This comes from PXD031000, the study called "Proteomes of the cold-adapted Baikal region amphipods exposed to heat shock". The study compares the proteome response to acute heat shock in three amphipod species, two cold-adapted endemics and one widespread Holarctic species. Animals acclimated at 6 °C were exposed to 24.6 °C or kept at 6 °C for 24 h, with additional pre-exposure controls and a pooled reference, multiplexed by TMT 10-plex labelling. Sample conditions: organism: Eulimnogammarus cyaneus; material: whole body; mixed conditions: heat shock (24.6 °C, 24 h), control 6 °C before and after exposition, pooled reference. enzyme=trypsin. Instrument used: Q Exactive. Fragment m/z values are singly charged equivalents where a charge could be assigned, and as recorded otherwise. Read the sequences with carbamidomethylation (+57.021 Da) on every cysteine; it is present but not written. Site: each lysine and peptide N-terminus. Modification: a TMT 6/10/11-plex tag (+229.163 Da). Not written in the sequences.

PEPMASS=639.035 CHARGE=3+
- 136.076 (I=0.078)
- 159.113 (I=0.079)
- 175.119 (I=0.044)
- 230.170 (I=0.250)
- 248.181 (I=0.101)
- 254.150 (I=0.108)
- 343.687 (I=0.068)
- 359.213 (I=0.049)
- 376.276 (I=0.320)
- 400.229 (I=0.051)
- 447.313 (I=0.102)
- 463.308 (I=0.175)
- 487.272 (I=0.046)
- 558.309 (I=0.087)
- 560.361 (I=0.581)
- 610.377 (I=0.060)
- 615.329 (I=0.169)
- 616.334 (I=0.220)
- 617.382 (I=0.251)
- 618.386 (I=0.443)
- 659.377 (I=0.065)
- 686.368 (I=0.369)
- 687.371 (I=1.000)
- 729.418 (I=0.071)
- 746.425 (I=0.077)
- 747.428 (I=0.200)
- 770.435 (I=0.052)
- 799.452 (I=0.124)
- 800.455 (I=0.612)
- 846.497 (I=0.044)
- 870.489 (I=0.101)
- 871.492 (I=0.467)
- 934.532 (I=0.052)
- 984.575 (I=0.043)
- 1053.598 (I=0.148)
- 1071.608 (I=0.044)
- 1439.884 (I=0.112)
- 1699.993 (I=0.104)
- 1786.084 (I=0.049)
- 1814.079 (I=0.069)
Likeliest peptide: EAGAGALAISVEGPSK (0.99)
Formula: C78[13C]8H145N19[15N]2O27
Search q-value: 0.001
Measured neutral mass: 1914.083 Da
Peak annotations:
230.170: whole tag
359.213: b1
376.276: y1
463.308: y2
487.272: b3
558.309: b4
560.361: y3
615.329: b5
617.382: y4
686.368: b6
746.425: y5
770.435: y15-NH3 2+
799.452: b7
870.489: b8